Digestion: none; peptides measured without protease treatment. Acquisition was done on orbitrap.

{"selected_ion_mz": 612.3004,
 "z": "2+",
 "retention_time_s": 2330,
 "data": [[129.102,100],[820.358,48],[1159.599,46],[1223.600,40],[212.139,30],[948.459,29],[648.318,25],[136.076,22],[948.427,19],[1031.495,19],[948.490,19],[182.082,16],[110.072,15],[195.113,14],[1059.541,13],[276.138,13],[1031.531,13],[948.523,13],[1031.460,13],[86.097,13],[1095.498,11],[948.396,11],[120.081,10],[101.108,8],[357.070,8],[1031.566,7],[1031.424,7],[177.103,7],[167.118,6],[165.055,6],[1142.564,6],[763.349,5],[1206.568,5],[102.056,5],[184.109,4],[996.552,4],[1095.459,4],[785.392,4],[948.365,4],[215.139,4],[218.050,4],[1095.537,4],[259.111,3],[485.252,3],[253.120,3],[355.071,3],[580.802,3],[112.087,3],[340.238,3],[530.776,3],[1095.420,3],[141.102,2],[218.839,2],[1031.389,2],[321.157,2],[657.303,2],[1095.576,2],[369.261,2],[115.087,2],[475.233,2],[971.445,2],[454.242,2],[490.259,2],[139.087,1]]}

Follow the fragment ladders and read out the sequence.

Precursor: m/z 612.3004; charge: 2+; neutral mass: 1222.586 Da.

y ladder, read from the C-terminal end, beginning with water plus a proton (19.018):
y1 182.082: +163.064 = Y
y3 485.252: +303.170 = tentatively F + R, order unknown
y4 648.318: +163.066 = Y
y5 763.349: +115.031 = D
y6 820.358: +57.009 = G
y7 948.459: +128.101 = K
y8 1095.498: +147.039 = M(+15.99)
Whole peptide (MH+) minus the last y ion: 128.10 = K

That gives KM[Oxidation]KGDY[303.170]Y; these steps do not settle the rest.

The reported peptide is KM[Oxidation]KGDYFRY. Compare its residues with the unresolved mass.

The gap of 303.170 is FR, calculated 303.170.
The whole peptide comes to 1222.580 Da, against 1222.586 measured.

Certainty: confident, 99%
Assignments: 820.358 = y6, 212.139 = b2-CH4SO, 948.459 = y7, 648.318 = y4, 136.076 = Y immonium, 1031.495 = y8-CH4SO, 182.082 = y1, 276.138 = b2, 1095.498 = y8, 120.081 = F immonium, 101.108 = a1, 763.349 = y5, 259.111 = b2-NH3, 485.252 = y3, 112.087 = R-NH3 immonium, 321.157 = y2-NH3